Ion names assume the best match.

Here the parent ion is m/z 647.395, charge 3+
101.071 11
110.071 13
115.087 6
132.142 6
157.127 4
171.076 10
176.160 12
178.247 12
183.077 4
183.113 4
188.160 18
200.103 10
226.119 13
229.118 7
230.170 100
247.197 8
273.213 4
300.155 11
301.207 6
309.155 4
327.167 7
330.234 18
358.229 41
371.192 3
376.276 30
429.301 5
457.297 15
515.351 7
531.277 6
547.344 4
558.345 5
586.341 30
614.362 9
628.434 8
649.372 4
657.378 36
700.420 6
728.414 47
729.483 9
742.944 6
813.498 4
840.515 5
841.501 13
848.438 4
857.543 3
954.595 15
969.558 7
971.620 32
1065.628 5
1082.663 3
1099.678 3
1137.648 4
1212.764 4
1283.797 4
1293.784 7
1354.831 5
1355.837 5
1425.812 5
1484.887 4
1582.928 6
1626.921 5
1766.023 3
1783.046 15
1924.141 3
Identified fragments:
376.276 y1
971.620 y6
1099.678 y7
1212.764 y8
1283.797 y9
1354.831 y10
358.229 b1
457.297 b2
586.341 b3
657.378 b4
728.414 b5
841.501 b6
969.558 b7
515.351 y2-NH3
628.434 y3-NH3
729.483 y4-NH3
857.543 y5-NH3
954.595 y6-NH3
330.234 a1
429.301 a2
558.345 a3
700.420 a5
813.498 a6
226.119 int(QP)
229.118 int(VE)
300.155 int(VEA)
309.155 int(PQT-H2O)
327.167 int(PQT)
371.192 int(VEAA)
101.071 imm. Q
230.170 cleaved tag
1355.837 y10 13C
Call: [TMT6plex]-QVEAALQPQTLRK[TMT6plex] (firm, 99%)
Modified residues: a TMT 6/10/11-plex tag on the N-terminus and a TMT 6/10/11-plex tag on K13 | Elemental formula: C80[13C]8H152N22[15N]2O24 | Share of listed intensity explained: 70% | Bonds covered: 8 of 12 | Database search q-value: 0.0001 | Taxon: Homo sapiens | Residues the ladder does not order: P8-R12

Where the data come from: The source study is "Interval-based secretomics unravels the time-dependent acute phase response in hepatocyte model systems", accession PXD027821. In terms of species, the sample is from Homo sapiens. Experimental condition: material: secretome (cell culture supernatant). Cleaved with trypsin. Recorded on Q Exactive.